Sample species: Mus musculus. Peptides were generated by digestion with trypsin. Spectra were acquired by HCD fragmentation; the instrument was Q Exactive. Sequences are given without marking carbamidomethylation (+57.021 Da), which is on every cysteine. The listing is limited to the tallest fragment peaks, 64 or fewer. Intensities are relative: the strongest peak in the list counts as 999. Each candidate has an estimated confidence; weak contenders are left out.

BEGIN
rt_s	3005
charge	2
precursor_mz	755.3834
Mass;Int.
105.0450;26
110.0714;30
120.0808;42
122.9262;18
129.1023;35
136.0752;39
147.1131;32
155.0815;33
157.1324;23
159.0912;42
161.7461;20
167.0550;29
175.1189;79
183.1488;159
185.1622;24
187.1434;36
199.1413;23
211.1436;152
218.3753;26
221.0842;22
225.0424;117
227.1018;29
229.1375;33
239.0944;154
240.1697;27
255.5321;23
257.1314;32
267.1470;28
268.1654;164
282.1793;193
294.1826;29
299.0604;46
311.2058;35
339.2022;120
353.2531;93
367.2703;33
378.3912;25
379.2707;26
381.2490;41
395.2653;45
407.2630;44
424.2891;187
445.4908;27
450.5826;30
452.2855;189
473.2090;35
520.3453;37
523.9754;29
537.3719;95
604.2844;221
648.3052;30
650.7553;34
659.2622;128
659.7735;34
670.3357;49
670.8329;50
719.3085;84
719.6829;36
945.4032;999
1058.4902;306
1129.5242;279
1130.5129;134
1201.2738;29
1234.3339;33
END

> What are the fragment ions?
175.1189 y1 +R, 604.2844 y4 +HYE, 719.3085 y5 +D, 945.4032 y7 +PE, 473.2090 y7^2, 1058.4902 y8 +L, 1129.5242 y9 +A, 670.3357 y11^2 +PL, 268.1654 b3 +LGP, 381.2490 b4 +L, 452.2855 b5 +A, 240.1697 a3, 353.2531 a4, 424.2891 a5, 155.0815 int. GP, 183.1488 int. PL-CO, 211.1436 int. PL, 227.1018 int. PE, 282.1793 int. PLA, 339.2022 int. GPLA, 395.2653 int. PLAL, 110.0714 immonium H, 136.0752 immonium Y, 670.8329 y11^2 isotope

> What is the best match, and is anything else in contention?
LGPLALPEDHYER, probability 99%